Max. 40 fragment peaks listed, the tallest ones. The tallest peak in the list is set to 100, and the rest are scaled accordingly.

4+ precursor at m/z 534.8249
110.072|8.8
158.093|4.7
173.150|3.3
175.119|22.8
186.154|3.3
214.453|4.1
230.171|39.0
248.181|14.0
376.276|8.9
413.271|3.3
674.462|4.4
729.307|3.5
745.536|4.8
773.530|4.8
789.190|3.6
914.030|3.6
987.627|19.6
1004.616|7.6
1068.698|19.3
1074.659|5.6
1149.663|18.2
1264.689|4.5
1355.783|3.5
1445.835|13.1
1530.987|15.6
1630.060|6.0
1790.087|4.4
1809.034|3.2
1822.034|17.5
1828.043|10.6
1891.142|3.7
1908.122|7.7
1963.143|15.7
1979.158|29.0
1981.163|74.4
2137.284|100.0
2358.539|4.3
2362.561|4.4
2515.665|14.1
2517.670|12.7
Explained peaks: 175.119: y1 +R, 1149.663: y8, 1264.689: y9 +D, 674.462: b2 +[TMT6plex]-SK[TMT6plex], 773.530: b3 +V, 987.627: b5 +VD, 1074.659: b6 +S, 1530.987: b8 +VK[TMT6plex], 1630.060: b9 +V, 1790.087: b10 +C[Carbamidomethyl], 1891.142: b11 +T, 158.093: y1-NH3, 745.536: a3, 230.171: cleaved tag
ID: [TMT6plex]-SK[TMT6plex]VVDSVK[TMT6plex]VC[Carbamidomethyl]TAR (near certain, 99%)
Mods: a TMT 6/10/11-plex tag on the N-terminus, a TMT 6/10/11-plex tag on K2, a TMT 6/10/11-plex tag on K8 and carbamidomethylation on C10 | Molecular formula: C84[13C]12H169N22[15N]3O26S | Calculated mass: 2135.2705 Da | Cleavages seen: 10 of 12 | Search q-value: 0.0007 | Protein's organism: Homo sapiens | Observed mass: 2135.270 Da | Stretches of unproven order: S1-K2, V7-K8

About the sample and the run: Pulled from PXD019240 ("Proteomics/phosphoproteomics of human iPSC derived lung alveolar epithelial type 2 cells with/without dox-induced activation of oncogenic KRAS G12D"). In terms of species, the sample is from Homo sapiens. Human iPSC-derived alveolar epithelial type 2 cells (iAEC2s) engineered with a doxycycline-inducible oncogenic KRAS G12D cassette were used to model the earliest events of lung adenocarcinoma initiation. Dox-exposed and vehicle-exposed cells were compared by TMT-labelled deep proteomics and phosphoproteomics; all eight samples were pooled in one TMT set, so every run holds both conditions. The sample: strain: iPSC line with NKX2-1 GFP and SFTPC tdTomato reporters; material: iPSC-derived alveolar epithelial type 2 cells; genotype: doxycycline-inducible KRAS G12D in AAVS1; extract: whole proteome; tmt mix: doxycycline vs vehicle. Protease for the digest: trypsin. The experiment used Q Exactive HF-X as its mass spectrometer. These are deconvoluted peaks, so an ion of higher charge, the precursor included, can appear at its 1+ m/z.